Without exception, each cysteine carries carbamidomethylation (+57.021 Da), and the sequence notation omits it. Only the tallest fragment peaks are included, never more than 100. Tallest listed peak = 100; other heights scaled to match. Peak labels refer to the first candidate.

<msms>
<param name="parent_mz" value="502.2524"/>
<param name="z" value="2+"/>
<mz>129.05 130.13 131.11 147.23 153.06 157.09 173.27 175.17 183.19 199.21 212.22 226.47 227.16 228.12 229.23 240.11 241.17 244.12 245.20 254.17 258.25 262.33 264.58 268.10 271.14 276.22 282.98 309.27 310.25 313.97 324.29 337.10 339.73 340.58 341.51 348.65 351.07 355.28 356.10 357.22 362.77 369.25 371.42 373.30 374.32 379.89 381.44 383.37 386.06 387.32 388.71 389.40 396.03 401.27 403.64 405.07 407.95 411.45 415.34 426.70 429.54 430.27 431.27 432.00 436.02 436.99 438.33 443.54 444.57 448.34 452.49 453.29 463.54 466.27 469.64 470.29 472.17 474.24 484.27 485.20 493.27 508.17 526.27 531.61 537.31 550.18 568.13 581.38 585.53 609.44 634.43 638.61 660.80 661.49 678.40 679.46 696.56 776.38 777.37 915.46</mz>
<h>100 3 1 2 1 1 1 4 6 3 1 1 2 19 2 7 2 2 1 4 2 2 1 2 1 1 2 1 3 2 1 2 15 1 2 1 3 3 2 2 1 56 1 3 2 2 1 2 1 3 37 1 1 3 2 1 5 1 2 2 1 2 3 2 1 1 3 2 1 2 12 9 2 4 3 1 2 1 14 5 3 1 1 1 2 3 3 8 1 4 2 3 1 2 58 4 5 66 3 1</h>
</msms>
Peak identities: y1 175.17, y3 369.25, y4 550.18, y6 776.38, y6(2+) 388.71, b2 228.12, y2-H2O 254.17, y5-H3PO4 581.38, y6-H3PO4 678.40, y6-H3PO4(2+) 339.73, b5-H3PO4 537.31, b6-H3PO4 634.43, y4-H3PO4 or y7(2+) 452.49, precursor-H2O(2+) 493.27, y6 isotope 777.37
Suggested sequence: VKPET[Phospho]PPR
How sure: firm, 99%
Chemical formula: C41H71N12O15P
Theoretical neutral mass: 1002.4899 Da
Mass error: +0.3 ppm
Share of listed intensity explained: 50%
Backbone bonds with an ion: 4 of 7
Precursor neutral mass: 1002.490 Da
Stretches of unproven order: V1-K2, P3-E4

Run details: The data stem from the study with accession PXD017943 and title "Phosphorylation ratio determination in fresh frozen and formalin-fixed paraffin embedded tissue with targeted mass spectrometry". The sample derives from Homo sapiens. Instrument used: Orbitrap Fusion Lumos. Expect fragment mass errors of up to 0.5 m/z.